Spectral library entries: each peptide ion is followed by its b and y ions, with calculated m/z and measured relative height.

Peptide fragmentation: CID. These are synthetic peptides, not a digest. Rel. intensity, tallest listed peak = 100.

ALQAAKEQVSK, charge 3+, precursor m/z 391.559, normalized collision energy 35
picco 185.128: 23 (b2)
picco 234.145: 1 (y2)
picco 313.187: 10 (b3)
picco 333.213: 2 (y3)
picco 359.708: 3 (y6(2+))
picco 395.227: 4 (y7(2+))
picco 420.732: 2 (b8(2+))
picco 430.745: 76 (y8(2+))
picco 455.261: 1 (b5)
picco 461.272: 1 (y4)
picco 494.775: 100 (y9(2+))
picco 551.317: 7 (y10(2+))
picco 590.314: 2 (y5)

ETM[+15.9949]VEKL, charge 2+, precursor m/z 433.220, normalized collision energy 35
picco 132.102: 14 (y1)
picco 231.098: 16 (b2)
picco 260.197: 100 (y2)
picco 318.175: 9 (y5(2+))
picco 367.673: 17 (b6(2+))
picco 368.699: 17 (y6(2+))
picco 378.133: 6 (b3)
picco 389.239: 88 (y3)
picco 477.201: 7 (b4)
picco 488.308: 42 (y4)
picco 606.244: 19 (b5)
picco 635.343: 40 (y5)
picco 734.339: 18 (b6)
picco 736.391: 2 (y6)

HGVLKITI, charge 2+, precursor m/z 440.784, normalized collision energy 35
picco 132.102: 6 (y1)
picco 195.088: 29 (b2)
picco 233.150: 64 (y2)
picco 237.668: 2 (y4(2+))
picco 268.171: 2 (b5(2+))
picco 294.156: 22 (b3)
picco 324.713: 24 (b6(2+))
picco 343.744: 10 (y6(2+))
picco 346.234: 7 (y3)
picco 372.255: 1 (y7(2+))
picco 375.237: 100 (b7(2+))
picco 407.240: 25 (b4)
picco 474.329: 9 (y4)
picco 535.335: 31 (b5)
picco 587.413: 27 (y5)
picco 648.419: 40 (b6)
picco 686.481: 17 (y6)
picco 743.503: 38 (y7)
picco 749.467: 12 (b7)

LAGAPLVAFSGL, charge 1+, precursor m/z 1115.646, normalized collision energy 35
picco 410.240: 7 (b5)
picco 423.224: 6 (y4)
picco 494.261: 12 (y5)
picco 523.324: 15 (b6)
picco 593.329: 9 (y6)
picco 622.392: 45 (b7)
picco 693.429: 41 (b8)
picco 803.466: 100 (y8)
picco 840.498: 95 (b9)
picco 874.503: 7 (y9)
picco 927.530: 71 (b10)
picco 931.525: 25 (y10)
picco 984.551: 33 (b11)
picco 1002.562: 7 (y11)

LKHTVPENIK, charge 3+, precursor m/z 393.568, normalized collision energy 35
picco 240.650: 2 (b4(2+))
picco 242.186: 1 (b2)
picco 290.184: 88 (b5(2+))
picco 300.671: 68 (y5(2+))
picco 350.205: 2 (y6(2+))
picco 374.240: 2 (y3)
picco 379.245: 5 (b3)
picco 460.253: 5 (b8(2+))
picco 469.259: 6 (y8(2+))
picco 480.293: 4 (b4)
picco 503.282: 2 (y4)
picco 516.795: 3 (b9(2+))
picco 533.306: 5 (y9(2+))
picco 579.361: 17 (b5)
picco 600.335: 100 (y5)